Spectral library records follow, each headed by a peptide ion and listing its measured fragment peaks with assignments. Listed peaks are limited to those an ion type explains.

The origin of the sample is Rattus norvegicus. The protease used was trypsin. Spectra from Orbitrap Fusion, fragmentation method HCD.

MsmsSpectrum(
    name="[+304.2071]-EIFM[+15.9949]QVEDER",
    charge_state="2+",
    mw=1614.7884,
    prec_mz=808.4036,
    msms=[(120.081,4,"immonium F"),(158.093,8,"y1-17"),(175.119,40,"y1"),(286.151,6,"y2-18"),(287.135,8,"y2-17"),(304.162,100,"y2"),(305.215,24,"intact tag"),(406.262,8,"a1"),(419.189,6,"y3"),(434.258,36,"b1"),(519.347,7,"a2"),(547.342,19,"b2"),(666.415,11,"a3"),(694.411,16,"b3"),(758.332,7,"y6-17"),(776.404,13,"precursor-64^2"),(777.448,9,"b4-64"),(858.394,4,"y7-64"),(905.509,6,"b5-64"),(1005.466,6,"y8-64"),(1118.549,6,"y9-64"),(1248.641,3,"b8-64")]
)
Certainty: 99%

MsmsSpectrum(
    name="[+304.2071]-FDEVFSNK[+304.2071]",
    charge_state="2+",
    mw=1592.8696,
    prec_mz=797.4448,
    msms=[(120.081,21,"immonium F"),(245.078,5,"int(DE)"),(305.214,62,"intact tag"),(424.288,27,"a1"),(451.320,70,"y1"),(452.283,32,"b1"),(548.336,8,"y2-17"),(565.363,27,"y2"),(567.310,100,"b2"),(634.385,5,"y3-18"),(652.396,43,"y3"),(668.357,19,"a3"),(696.353,100,"b3"),(767.427,20,"a4"),(781.451,6,"y4-18"),(795.422,58,"b4"),(799.463,30,"y4"),(898.534,10,"y5"),(914.493,6,"a5"),(942.488,28,"b5"),(1027.573,13,"y6"),(1029.519,5,"b6"),(1142.602,8,"y7"),(1143.554,5,"b7")]
)
Certainty: 99%

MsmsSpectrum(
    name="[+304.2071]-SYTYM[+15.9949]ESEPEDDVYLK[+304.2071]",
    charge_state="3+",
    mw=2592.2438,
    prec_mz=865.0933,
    msms=[(136.076,29,"immonium Y"),(199.108,19,"int(EP-28)"),(209.092,5,"int(EP-18)"),(227.103,25,"int(EP)"),(247.108,7,"int(YT-18)"),(265.119,5,"int(YT)"),(305.215,20,"intact tag"),(342.093,5,"int(EDD-18)"),(342.130,29,"int(PED)"),(360.104,4,"int(EDD)"),(392.247,19,"b1"),(451.320,100,"y1"),(457.157,61,"int(PEDD)"),(527.316,6,"a2"),(537.299,5,"b2-18"),(555.310,22,"b2"),(556.225,8,"int(PEDDV)"),(564.404,65,"y2"),(628.363,5,"a3"),(638.347,15,"b3-18"),(656.358,45,"b3"),(727.468,54,"y3"),(791.427,7,"a4"),(801.411,7,"b4-18"),(819.422,16,"b4"),(826.537,11,"y4"),(941.564,5,"y5"),(1031.502,4,"b6-64"),(1056.593,4,"y6"),(1118.533,10,"b7-64"),(1247.576,10,"b8-64"),(1282.684,5,"y8")]
)
Certainty: 99%

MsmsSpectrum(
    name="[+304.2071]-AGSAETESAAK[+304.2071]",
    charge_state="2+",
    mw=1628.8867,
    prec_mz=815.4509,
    msms=[(305.214,43,"intact tag"),(348.256,33,"a1"),(376.251,83,"b1"),(433.273,29,"b2"),(451.320,100,"y1"),(492.311,14,"a3"),(502.295,7,"b3-18"),(520.306,41,"b3"),(522.357,62,"y2"),(563.347,14,"a4"),(573.331,9,"b4-18"),(591.342,36,"b4"),(593.394,37,"y3"),(662.416,4,"y4-18"),(680.426,57,"y4"),(692.390,12,"a5"),(720.385,65,"b5"),(791.456,8,"y5-18"),(793.436,4,"a6"),(803.422,8,"b6-18"),(806.445,4,"precursor-18^2"),(809.468,18,"y5"),(821.433,31,"b6"),(910.516,26,"y6"),(922.478,7,"a7"),(932.463,9,"b7-18"),(950.475,40,"b7"),(1009.511,5,"a8"),(1019.498,16,"b8-18"),(1037.506,31,"b8"),(1039.558,9,"y7"),(1080.547,6,"a9"),(1090.533,23,"b9-18"),(1108.545,26,"b9"),(1110.594,6,"y8"),(1179.582,23,"b10"),(1254.652,13,"y10")]
)
Certainty: 99%

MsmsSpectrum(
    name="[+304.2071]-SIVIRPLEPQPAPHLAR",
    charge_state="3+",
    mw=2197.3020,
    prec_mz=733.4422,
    msms=[(158.093,16,"y1-17"),(175.119,81,"y1"),(183.149,9,"int(PL-28)"),(207.124,24,"int(PH-28)"),(211.144,12,"int(PL)"),(226.119,24,"int(PQ)"),(235.119,54,"int(PH)"),(246.156,10,"y2"),(251.150,9,"int(HL)"),(305.215,18,"intact tag"),(340.187,8,"int(PLE)"),(348.203,12,"int(PHL)"),(392.247,20,"b1"),(419.240,10,"int(APHL)"),(437.296,15,"b5^2"),(505.331,28,"b2"),(516.293,8,"int(PAPHL)"),(576.326,18,"y5-17"),(593.352,25,"y5"),(604.400,47,"b3"),(606.886,20,"b8^2"),(717.482,8,"b4"),(719.439,30,"b10^2"),(719.944,35,"b10^2 isotope"),(761.442,37,"y7"),(803.486,18,"b12^2"),(803.988,22,"b12^2 isotope"),(856.558,12,"b5-17"),(986.553,100,"y9"),(1325.732,42,"y12")]
)
Certainty: 99%